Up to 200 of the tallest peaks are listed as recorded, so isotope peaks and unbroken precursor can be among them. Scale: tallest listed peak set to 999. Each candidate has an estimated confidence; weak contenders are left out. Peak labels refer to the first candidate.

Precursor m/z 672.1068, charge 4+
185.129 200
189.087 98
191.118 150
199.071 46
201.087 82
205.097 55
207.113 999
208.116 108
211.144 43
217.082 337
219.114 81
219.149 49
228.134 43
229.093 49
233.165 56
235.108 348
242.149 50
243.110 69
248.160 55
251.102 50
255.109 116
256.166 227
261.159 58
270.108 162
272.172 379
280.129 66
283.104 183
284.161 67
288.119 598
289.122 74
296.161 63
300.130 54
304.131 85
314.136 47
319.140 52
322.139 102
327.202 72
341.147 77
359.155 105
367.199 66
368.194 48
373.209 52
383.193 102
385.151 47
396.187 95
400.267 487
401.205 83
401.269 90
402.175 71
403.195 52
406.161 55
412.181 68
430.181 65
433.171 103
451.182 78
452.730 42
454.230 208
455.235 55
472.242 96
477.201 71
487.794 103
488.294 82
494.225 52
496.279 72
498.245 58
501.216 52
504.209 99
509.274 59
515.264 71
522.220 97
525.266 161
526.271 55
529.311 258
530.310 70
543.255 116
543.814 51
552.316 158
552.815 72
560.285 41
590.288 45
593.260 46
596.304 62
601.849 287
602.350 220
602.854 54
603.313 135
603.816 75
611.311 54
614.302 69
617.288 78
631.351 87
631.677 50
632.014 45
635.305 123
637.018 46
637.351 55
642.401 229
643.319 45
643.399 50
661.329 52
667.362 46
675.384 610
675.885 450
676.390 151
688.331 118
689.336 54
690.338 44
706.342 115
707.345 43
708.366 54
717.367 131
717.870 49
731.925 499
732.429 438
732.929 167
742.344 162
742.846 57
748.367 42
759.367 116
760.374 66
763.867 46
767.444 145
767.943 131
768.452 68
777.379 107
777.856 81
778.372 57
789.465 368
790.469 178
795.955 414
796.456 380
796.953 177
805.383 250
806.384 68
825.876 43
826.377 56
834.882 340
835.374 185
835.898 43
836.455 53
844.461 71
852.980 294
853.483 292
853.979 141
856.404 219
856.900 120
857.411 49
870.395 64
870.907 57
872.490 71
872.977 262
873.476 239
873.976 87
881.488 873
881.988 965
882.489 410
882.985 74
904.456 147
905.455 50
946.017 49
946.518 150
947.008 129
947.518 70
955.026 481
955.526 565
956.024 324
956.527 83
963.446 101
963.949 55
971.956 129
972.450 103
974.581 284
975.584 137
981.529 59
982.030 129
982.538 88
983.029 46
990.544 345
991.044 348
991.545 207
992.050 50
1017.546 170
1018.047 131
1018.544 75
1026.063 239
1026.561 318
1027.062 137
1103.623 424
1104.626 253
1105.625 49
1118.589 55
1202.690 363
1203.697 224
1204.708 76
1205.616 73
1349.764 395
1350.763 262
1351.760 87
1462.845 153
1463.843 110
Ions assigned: internal AL (185.129) | internal SE-CO (189.087) | internal AF-CO (191.118) | internal SE-H2O (199.071) | internal EA (201.087) | internal FG (205.097) | a2 (207.113) | a2 M+1 (208.116) | internal SE (217.082) | internal AF (219.114) | internal GNG (229.093) | internal LF-CO (233.165) | b2 (235.108) | internal GAL (242.149) | internal NGA (243.110) | internal YS (251.102) | internal ALA (256.166) | internal LF (261.159) | internal SEA-H2O (270.108) | y2 (272.172) | internal SEA (288.119) | internal SEA M+1 (289.122) | internal GNGA (300.130) | b3-H2O (304.131) | internal FGN (319.140) | b3 (322.139) | internal ALAA (327.202) | y3 (400.267) | internal SEAL (401.205) | y3 M+1 (401.269) | b4-H2O (433.171) | b4 (451.182) | y7++ (487.794) | y7++ M+1 (488.294) | a5 (494.225) | b5-H2O (504.209) | b5 (522.220) | y4 (529.311) | y4 M+1 (530.310) | y8++ (552.316) | y8++ M+1 (552.815) | y9++ (601.849) | y9++ M+1 (602.350) | y9++ M+2 (602.854) | b6 (635.305) | y16+++ (637.018) | y16+++ M+1 (637.351) | y5 (642.401) | y5 M+1 (643.399) | y10++ (675.384) | y10++ M+1 (675.885) | y10++ M+2 (676.390) | b7-H2O (688.331) | b7-H2O M+1 (689.336) | b7-H2O M+2 (690.338) | b7 (706.342) | b7 M+1 (707.345) | y11++ (731.925) | y11++ M+1 (732.429) | y11++ M+2 (732.929) | b8-H2O (759.367) | b8-H2O M+1 (760.374) | y12++ (767.444) | y12++ M+1 (767.943) | y12++ M+2 (768.452) | b8 (777.379) | y6 (789.465) | y6 M+1 (790.469) | y13++ (795.955) | y13++ M+1 (796.456) | y13++ M+2 (796.953) | y14-NH3++ (844.461) | y14++ (852.980) | y14++ M+1 (853.483) | y14++ M+2 (853.979) | y15-H2O++ (872.490) | y15-NH3++ (872.977) | y15-NH3++ M+1 (873.476) | y15-NH3++ M+2 (873.976) | y15++ (881.488) | y15++ M+1 (881.988) | y15++ M+2 (882.489) | y15++ M+3 (882.985) | y16-H2O++ (946.017) | y16-NH3++ (946.518) | y16++ (955.026) | y16++ M+1 (955.526) | y16++ M+2 (956.024) | y16++ M+3 (956.527) | y7 (974.581) | y7 M+1 (975.584) | y17-H2O++ (981.529) | y17-NH3++ (982.030) | y17-NH3++ M+1 (982.538) | y17++ (990.544) | y17++ M+1 (991.044) | y17++ M+2 (991.545) | y17++ M+3 (992.050) | y18-NH3++ (1017.546) | y18-NH3++ M+1 (1018.047) | y18-NH3++ M+2 (1018.544) | y18++ (1026.063) | y18++ M+1 (1026.561) | y18++ M+2 (1027.062) | y8 (1103.623) | y8 M+1 (1104.626) | y8 M+2 (1105.625) | y9 (1202.690) | y9 M+1 (1203.697) | y9 M+2 (1204.708) | y10 (1349.764) | y10 M+1 (1350.763) | y10 M+2 (1351.760) | y11 (1462.845) | y11 M+1 (1463.843)
Hits:
1. AYSEALAAFGNGALFVEK(+57.02)FIEKPR | strong
Elemental formula: C125H189N31O35
Theoretical neutral mass: 2684.3962 Da
Error: +0.7 ppm
Explained intensity: 77%
Bonds covered: 21 of 23
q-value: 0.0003
Source protein: Pyruvate carboxylase, mitochondrial (PC, P11498)
Protein positions: 220-243
Taxon: Homo sapiens
Precursor neutral mass: 2684.398 Da
Residues whose order the peaks leave open: A1-Y2, P23-R24

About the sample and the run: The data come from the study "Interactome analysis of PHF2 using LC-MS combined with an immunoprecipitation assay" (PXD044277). The biological material was derived from Homo sapiens. Conditions of this sample: strain: HepG2; material: cells; genotype: overexpression of Flag/SBP-tagged PHF2; extract: streptavidin affinity pull-down; treatment: bait: Flag/SBP-PHF2. The proteins were cleaved with trypsin. The instrument in this experiment was Q Exactive; ions were fragmented by HCD.